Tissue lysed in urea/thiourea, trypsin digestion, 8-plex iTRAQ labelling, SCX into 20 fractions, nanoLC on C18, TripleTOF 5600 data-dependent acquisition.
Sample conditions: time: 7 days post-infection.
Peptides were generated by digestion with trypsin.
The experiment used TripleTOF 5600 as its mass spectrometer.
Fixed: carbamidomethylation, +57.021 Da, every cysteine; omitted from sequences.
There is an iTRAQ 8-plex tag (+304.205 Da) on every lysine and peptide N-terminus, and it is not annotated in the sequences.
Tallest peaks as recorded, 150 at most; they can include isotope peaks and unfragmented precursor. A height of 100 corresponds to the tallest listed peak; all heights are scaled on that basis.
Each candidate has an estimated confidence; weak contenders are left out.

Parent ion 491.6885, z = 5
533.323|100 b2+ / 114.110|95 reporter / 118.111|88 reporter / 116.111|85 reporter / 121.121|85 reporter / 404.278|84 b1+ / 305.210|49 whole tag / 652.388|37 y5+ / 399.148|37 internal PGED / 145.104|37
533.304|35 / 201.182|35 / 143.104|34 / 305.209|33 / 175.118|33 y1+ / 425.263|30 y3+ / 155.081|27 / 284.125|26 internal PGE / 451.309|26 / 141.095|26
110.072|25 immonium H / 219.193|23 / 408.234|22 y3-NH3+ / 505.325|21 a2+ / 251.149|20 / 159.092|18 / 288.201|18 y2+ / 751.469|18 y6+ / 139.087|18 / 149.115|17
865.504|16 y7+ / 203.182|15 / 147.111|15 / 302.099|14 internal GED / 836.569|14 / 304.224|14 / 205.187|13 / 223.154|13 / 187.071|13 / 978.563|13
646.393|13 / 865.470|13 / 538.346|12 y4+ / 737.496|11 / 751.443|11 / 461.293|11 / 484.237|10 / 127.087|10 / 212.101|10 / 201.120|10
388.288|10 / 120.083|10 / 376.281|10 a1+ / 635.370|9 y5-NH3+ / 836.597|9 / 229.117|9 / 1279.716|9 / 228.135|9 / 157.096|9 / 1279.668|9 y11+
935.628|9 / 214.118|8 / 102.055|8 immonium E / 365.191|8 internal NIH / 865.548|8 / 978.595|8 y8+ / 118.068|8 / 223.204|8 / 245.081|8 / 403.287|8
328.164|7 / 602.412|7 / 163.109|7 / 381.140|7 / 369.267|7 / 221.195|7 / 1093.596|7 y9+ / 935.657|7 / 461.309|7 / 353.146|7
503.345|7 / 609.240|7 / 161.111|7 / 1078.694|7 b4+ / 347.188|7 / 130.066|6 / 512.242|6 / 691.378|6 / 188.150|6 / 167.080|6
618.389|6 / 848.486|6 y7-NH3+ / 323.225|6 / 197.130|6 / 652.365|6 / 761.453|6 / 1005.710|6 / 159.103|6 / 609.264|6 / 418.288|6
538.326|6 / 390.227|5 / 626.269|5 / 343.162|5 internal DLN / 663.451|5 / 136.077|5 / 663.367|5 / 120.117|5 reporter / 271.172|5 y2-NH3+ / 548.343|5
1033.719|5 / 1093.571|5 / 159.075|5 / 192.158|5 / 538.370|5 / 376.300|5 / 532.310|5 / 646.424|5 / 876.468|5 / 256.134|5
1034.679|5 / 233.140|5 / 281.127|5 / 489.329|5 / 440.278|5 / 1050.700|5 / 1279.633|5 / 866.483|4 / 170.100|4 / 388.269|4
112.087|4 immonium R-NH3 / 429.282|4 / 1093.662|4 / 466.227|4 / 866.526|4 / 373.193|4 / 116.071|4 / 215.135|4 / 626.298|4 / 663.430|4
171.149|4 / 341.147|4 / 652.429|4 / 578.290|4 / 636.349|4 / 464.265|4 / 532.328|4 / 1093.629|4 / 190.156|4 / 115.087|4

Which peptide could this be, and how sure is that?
{"VELKPGEDLNVNIHLR": 0.99}

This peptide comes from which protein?
Complement C3 (C3, A0ABI8ASK7), residues 462 to 477.